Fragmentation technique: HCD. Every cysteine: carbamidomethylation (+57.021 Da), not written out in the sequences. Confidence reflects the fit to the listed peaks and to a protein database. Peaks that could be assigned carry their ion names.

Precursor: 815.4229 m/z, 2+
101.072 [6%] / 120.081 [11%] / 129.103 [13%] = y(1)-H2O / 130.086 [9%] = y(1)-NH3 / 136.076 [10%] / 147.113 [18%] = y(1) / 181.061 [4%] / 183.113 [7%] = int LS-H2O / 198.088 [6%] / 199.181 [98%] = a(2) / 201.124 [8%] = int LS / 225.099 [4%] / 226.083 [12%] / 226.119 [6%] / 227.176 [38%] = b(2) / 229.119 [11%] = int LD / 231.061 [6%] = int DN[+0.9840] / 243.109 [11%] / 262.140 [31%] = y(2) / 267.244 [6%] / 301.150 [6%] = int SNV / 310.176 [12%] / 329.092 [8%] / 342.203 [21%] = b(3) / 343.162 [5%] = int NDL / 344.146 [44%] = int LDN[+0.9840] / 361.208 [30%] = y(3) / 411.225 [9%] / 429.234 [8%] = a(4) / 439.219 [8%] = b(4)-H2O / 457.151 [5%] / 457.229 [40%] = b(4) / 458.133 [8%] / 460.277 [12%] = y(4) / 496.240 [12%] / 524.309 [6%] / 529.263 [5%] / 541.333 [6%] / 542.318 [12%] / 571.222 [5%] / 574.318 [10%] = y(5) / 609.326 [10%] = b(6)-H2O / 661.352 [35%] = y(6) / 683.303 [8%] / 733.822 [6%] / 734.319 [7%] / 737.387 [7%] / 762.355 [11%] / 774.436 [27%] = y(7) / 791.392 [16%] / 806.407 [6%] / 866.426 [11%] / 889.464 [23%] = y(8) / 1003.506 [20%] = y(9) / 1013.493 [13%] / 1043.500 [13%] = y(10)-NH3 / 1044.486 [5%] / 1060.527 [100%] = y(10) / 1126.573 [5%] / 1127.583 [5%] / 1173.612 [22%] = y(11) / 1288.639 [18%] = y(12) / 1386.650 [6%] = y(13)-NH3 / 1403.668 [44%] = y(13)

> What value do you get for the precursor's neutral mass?
In daltons, 1628.831, from (m/z − 1.00728) × 2.

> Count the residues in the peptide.
Length: 15 residues.

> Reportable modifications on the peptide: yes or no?
Yes, this peptide carries deamidation on N4.

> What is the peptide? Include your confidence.
LLDN[+0.9840]LGNDLSNVVDK
Probability: 99%

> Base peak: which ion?
m/z 1060.527: y(10), the last 10 residues (GNDLSNVVDK), charge 1+.

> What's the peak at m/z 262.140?
What appears at m/z 262.140 is y(2), namely the last 2 residues (DK), charge 1+.